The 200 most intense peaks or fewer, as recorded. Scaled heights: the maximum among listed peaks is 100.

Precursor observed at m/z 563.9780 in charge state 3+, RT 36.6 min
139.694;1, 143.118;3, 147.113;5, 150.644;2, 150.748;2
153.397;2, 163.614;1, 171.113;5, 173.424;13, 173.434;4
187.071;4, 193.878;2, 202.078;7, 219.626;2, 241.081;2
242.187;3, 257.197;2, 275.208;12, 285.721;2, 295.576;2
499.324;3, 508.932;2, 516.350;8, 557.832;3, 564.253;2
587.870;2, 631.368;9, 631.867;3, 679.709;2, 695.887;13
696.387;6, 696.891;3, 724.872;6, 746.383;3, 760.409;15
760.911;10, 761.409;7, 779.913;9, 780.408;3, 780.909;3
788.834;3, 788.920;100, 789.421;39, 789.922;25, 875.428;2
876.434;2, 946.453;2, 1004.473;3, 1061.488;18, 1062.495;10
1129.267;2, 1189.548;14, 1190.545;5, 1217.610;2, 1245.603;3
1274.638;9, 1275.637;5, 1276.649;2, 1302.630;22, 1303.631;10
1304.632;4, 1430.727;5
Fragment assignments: y1 at 147.113, y2 at 275.208, y4 at 516.350, y9++ at 557.832, y11++ at 695.887, y12++ at 760.409, y13++ at 788.920, b2 at 171.113, b11 at 1302.630, y2-H2O at 257.197, y4-NH3 at 499.324, y13-H2O++ at 779.913, a2 at 143.118, a11 at 1274.638, internal-GE at 187.071, internal-LK at 242.187, y11++ isotope at 696.387, y11++ 2nd isotope at 696.891, y12++ isotope at 760.911, y12++ 2nd isotope at 761.409, y13-H2O++ isotope at 780.408, y13-H2O++ 2nd isotope at 780.909, y13++ isotope at 789.421, y13++ 2nd isotope at 789.922, a11 isotope at 1275.637, a11 2nd isotope at 1276.649, b11 isotope at 1303.631, b11 2nd isotope at 1304.632
Proposed sequence: IGEEFVRDLDQLKK
How sure: 98%
Modified residues: none | Monoisotopic mass: 1688.9097 Da | Error: +1.4 ppm | Matched intensity: 70% | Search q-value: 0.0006 | Protein: Alpha-1,4 glucan phosphorylase (pygma, B5DG55) | Organism: Salmo salar

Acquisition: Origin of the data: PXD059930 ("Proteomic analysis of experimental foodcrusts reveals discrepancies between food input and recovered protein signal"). The proteins underwent trypsin digestion. The mass spectrometer used was Orbitrap Fusion, with HCD as the fragmentation method.